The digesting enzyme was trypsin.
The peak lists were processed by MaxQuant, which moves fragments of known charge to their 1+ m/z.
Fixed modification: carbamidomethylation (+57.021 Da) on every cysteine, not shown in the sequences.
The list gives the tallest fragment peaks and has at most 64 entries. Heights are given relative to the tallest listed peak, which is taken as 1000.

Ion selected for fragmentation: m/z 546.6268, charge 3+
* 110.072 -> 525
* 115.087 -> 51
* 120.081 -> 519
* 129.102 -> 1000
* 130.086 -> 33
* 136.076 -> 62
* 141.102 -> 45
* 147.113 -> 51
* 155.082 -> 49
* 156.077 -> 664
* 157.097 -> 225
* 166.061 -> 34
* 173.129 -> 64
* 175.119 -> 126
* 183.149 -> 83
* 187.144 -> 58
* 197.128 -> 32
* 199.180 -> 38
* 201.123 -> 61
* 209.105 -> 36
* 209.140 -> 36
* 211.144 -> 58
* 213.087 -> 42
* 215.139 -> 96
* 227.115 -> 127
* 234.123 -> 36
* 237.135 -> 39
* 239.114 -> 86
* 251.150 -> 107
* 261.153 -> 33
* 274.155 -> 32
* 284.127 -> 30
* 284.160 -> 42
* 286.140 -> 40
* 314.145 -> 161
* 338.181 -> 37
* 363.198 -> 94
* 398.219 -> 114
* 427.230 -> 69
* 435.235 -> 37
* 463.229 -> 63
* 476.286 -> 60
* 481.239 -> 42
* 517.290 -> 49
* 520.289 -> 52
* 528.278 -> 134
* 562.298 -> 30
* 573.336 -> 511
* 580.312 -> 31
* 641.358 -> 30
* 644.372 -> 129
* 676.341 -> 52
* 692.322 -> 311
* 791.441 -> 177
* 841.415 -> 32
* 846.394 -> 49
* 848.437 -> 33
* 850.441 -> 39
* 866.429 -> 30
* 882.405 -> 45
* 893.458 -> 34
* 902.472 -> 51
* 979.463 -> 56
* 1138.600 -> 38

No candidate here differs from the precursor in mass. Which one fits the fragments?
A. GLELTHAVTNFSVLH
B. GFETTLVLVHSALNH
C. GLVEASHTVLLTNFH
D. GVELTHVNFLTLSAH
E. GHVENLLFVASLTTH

Best fit: D
Ion types: b and y; matched: 1 for A, 1 for B, 1 for C, 11 for D and 1 for E.

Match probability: 99%
Peak labels:
immonium H: 110.072
immonium F: 120.081
a2: 129.102
y1: 156.077
b2: 157.097
internal LS-CO: 173.129
internal LT-CO: 187.144
internal LT-H2O: 197.128
internal LS: 201.123
y2-H2O: 209.105
internal HV-CO: 209.140
internal LT: 215.139
y2: 227.115
internal HV: 237.135
internal TH: 239.114
b3: 286.140
y3: 314.145
internal THV: 338.181
y4: 427.230
internal ELTH: 481.239
y5: 528.278
y6: 641.358
b8: 850.441
y8: 902.472
y10: 1138.600